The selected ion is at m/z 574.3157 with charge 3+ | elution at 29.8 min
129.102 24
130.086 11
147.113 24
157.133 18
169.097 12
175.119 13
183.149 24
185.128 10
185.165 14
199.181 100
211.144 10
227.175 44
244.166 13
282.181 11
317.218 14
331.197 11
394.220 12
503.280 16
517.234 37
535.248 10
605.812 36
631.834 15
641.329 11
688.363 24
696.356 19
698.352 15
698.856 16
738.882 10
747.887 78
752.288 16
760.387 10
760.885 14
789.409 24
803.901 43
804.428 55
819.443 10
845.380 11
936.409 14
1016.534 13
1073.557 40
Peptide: ILVNAHGGGLTGQADAVK (0.99)
Monoisotopic mass: 1719.9268 Da
Precursor error: -0.9 ppm
Intensity explained: 63%
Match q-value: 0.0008
Protein match: Small ribosomal subunit protein uS9 (rpsI, P73293)
Location: 70-87
Species: Synechocystis sp.
Observed mass: 1719.925 Da
Termini: one end was not made by the enzyme
Peaks accounted for: y1 at 147.113, y3 at 317.218, y5 at 503.280, y7 at 688.363, y8 at 789.409, y11 at 1016.534, y12 at 1073.557, y13^2+ at 605.812, y14^2+ at 641.329, y15^2+ at 698.352, y16^2+ at 747.887, y17^2+ at 804.428, b2 at 227.175, b9 at 819.443, y1-H2O at 129.102, y1-NH3 at 130.086, y16-H2O^2+ at 738.882, a2 at 199.181, y15^2+ 13C at 698.856

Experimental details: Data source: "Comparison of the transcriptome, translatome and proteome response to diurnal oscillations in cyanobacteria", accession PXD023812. The material is from Synechocystis sp. PCC 6803 substr. GT-I. Sample conditions: strain: PCC 6803 substrain GT-I; material: cells; medium: BG-11; setting: turbidostat photobioreactor, artificial day-night light regime, 7% CO2. Cleaved with trypsin. Fragmentation was carried out by HCD, with Q Exactive HF as the instrument.